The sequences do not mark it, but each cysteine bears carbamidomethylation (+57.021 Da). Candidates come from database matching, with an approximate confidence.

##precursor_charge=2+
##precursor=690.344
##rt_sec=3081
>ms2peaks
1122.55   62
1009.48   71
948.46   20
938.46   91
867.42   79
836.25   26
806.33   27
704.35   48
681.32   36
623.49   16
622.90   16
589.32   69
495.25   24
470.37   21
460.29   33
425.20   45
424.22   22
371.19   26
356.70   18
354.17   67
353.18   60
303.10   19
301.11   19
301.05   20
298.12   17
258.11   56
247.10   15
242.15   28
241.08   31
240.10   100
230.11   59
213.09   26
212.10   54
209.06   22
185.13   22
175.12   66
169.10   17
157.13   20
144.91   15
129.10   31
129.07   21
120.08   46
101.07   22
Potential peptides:
1) QELAAYDEALTR (prob. 99%)
Chemical formula: C59H94N16O22
Calculated monoisotopic mass: 1378.6729 Da
Explained intensity: 63%
Cleavages seen: 8 of 11
Species: Nitrospira moscoviensis
Observed mass: 1378.673 Da
Residues whose order the peaks leave open: Q1-E2, A9-T11
Peak identities: [(101.07, "a(1)"), (157.13, "internal LA-CO"), (175.12, "y(1)"), (185.13, "internal LA"), (230.11, "a(2)"), (240.10, "b(2)-H2O"), (241.08, "b(2)-NH3"), (258.11, "b(2)"), (353.18, "b(3)-H2O"), (354.17, "b(3)-NH3"), (371.19, "b(3)"), (424.22, "b(4)-H2O"), (425.20, "b(4)-NH3"), (460.29, "y(4)"), (495.25, "b(5)-H2O"), (589.32, "y(5)"), (704.35, "y(6)"), (867.42, "y(7)"), (938.46, "y(8)"), (1009.48, "y(9)")]

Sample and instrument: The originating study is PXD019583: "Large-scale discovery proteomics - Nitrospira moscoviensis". The sample originates from Nitrospira moscoviensis. Sample details: run type: fraction series; strain: M-1; genome: NZ_CP011801.1; material: cells; medium: NOB mineral salts medium with nitrite; setting: membrane bioreactor, steady state; extract: soluble protein fraction, high pH reversed-phase fractionated; fraction: high pH fraction 8. Digestion enzyme: trypsin. Instrument | Q Exactive.